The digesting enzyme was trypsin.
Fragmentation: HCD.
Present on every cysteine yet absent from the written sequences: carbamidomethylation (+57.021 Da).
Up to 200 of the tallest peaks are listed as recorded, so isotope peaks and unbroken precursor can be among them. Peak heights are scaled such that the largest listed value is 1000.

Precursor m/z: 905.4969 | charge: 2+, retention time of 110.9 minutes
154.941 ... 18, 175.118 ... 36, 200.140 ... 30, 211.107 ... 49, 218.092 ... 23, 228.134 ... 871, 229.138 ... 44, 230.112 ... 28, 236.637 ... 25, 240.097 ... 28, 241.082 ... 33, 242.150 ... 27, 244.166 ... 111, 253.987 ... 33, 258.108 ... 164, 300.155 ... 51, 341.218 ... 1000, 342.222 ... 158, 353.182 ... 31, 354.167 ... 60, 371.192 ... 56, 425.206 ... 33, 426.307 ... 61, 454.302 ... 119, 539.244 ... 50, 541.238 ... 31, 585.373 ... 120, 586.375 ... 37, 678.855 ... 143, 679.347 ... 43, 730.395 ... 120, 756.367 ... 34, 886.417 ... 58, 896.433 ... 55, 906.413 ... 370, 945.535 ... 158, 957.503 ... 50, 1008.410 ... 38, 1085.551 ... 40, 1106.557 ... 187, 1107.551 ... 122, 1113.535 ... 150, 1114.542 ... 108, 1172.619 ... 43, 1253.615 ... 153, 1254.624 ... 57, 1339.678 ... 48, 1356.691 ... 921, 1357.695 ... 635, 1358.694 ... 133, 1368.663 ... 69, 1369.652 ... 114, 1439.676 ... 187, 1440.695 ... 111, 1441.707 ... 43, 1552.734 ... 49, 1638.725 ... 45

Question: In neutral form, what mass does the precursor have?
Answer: The value is 1808.979 Da, the product of (m/z − 1.00728) and 2.

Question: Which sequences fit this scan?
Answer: VQLIPSSQGAVQMNLPK
Conf.: firm

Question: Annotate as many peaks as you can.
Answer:
200.140 → a2
211.107 → b2-NH3
228.134 → b2
229.138 → b2 isotope
242.150 → int QL
244.166 → y2
341.218 → b3
342.222 → b3 isotope
426.307 → a4
454.302 → b4
678.855 → y13++
730.395 → y6
957.503 → y9
1172.619 → y11
1339.678 → b13
1356.691 → y13
1357.695 → y13 isotope
1358.694 → y13 2nd isotope

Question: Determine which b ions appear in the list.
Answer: b2, b3, b4 and b13.

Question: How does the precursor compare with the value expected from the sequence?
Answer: Error in ppm: -1.4 (calculated m/z 905.4982).

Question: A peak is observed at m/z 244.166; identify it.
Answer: At m/z 244.166: y2, corresponding to the last 2 residues (PK), charge 1+.

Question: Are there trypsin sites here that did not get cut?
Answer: No site was missed.